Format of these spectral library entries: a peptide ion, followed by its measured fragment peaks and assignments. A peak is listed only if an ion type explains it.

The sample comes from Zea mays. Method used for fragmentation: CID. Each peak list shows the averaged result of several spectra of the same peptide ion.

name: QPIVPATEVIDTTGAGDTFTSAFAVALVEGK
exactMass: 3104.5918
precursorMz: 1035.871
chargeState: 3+
1193.651   43 (y12 iso1) / 1192.637   41 (y12) / 1091.600   43 (y11) / 1048.589   37 (b10) / 1004.560   43 (y10) / 935.509   72 (b9) / 933.523   64 (y9) / 836.437   44 (b8) / 786.461   60 (y8) / 715.424   54 (y7) /
707.397   24 (b7) / 616.358   100 (y6) / 545.319   51 (y5) / 438.261   46 (b4) / 432.237   33 (y4) / 421.238   63 (b4-NH3) / 333.172   40 (y3)
//
Confidence: 99%

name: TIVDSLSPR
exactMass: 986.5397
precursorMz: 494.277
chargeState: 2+
887.473   2 (y8 iso1) / 886.481   2 (y8) / 773.401   100 (y7) / 756.380   3 (y7-NH3) / 755.394   6 (y7-H2O) / 674.334   38 (y6) / 559.308   38 (y5) / 472.281   5 (y4) / 403.170   1 (internal-DSLS) / 359.195   2 (y3) /
342.174   2 (y3-NH3) / 316.144   1 (internal-DSL) / 255.141   5 (y2-NH3) / 215.130   2 (b2) / 215.102   1 (internal-VD) / 187.139   6 (a2)
//
Confidence: 99%

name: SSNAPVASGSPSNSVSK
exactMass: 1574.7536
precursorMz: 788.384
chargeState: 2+
1287.635   10 (y14) / 1217.601   61 (y13 iso1) / 1216.606   56 (y13) / 1020.479   47 (y11) / 951.449   13 (y10 iso2) / 950.434   40 (y10 iso1) / 949.446   56 (y10) / 931.426   7 (y10-H2O) / 863.403   29 (y9 iso1) / 862.414   53 (y9) /
858.390   28 (b10) / 805.399   8 (y8) / 779.871   16 (precursor-NH3++) / 718.370   25 (y7) / 714.330   15 (b8) / 697.303   21 (b8-NH3) / 644.319   29 (y14++) / 627.302   20 (b7) / 609.302   100 (b7-H2O) / 608.802   88 (y13++) /
556.266   35 (b6) / 457.209   26 (b5) / 420.237   23 (y4) / 360.148   45 (b4) / 289.107   10 (b3)
//
Confidence: 99%